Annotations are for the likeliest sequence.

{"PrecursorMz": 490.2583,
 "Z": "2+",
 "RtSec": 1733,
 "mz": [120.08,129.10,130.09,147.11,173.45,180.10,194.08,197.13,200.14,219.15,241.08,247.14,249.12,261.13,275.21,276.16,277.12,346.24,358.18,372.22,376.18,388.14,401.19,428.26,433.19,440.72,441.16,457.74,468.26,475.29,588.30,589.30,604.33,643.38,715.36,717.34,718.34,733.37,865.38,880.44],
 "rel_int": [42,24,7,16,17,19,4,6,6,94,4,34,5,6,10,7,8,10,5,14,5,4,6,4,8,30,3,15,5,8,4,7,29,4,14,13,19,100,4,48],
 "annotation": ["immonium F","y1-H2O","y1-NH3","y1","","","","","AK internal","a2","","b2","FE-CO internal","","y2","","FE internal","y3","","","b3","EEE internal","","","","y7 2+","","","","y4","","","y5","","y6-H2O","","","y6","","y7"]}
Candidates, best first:
1. VFEEEAKK | confident, 99%
Calculated mass: 978.5022 Da | Precursor error: -0.2 ppm | Matched intensity: 74% | Order taken from the database: none

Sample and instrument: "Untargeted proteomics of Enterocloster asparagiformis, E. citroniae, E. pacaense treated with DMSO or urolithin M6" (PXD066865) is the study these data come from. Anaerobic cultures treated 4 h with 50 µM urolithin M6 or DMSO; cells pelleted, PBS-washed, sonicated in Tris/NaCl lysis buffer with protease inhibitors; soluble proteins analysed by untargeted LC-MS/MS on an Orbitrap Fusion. Experimental condition: material: cell lysate; treatment: vehicle (DMSO); time: 4 h. Enzyme: trypsin. Which instrument? Orbitrap Fusion.